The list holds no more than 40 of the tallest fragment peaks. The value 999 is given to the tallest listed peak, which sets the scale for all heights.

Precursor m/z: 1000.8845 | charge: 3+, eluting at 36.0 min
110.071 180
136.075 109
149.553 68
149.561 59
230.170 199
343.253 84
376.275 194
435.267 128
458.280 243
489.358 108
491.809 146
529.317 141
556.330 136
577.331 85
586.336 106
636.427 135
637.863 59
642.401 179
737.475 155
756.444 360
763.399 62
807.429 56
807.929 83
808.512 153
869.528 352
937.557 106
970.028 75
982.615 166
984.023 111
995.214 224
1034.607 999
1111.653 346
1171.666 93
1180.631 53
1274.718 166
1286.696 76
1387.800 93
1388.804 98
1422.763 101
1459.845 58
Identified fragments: 376.275 y1 +K[+229.1629], 489.358 y2 +L, 636.427 y3 +F, 737.475 y4 +T, 808.512 y5 +A, 937.557 y6 +E, 1034.607 y7 +P, 1171.666 y8 +H, 586.336 y8++, 1286.696 y9 +D, 807.429 y12++ +AQQ, 343.253 b1 +[+229.1629]-I, 458.280 b2 +D, 529.317 b3 +A, 642.401 b4 +I, 756.444 b5 +N, 869.528 b6 +I, 982.615 b7 +L, 1111.653 b8 +E, 1274.718 b9 +Y, 1387.800 b10 +L, 984.023 b15++, 577.331 y8-H2O++, 763.399 y11-NH3++, 995.214 precursor-NH3+++, 110.071 Imm-H, 136.075 Imm-Y, 230.170 tag ion, 807.929 y12++ iso1, 1388.804 b10 iso1
First choice: [+229.1629]-IDAINILEYLAQQDHPEATFLK[+229.1629]
Reliability: confident
Theoretical neutral mass: 2999.6374 Da
Intensity explained: 86%
Backbone bonds with an ion: 19 of 21
Protein match: Chitin synthase-like protein (CTHT_0049020, G0SB61)
Position in protein: 170-191
Taxon: Chaetomium thermophilum

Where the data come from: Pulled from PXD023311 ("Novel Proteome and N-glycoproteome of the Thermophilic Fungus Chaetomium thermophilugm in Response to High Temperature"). Sample organism: Thermochaetoides thermophila. Sample details: strain: CGMCC 3.17990; material: mycelium; medium: CCM medium; time: 3 days growth; temperature: 30, 50 and 55 °C mixed in one TMT set; fraction: 10. Protease: trypsin. For these measurements the instrument was Q Exactive Plus and fragmentation was done by HCD.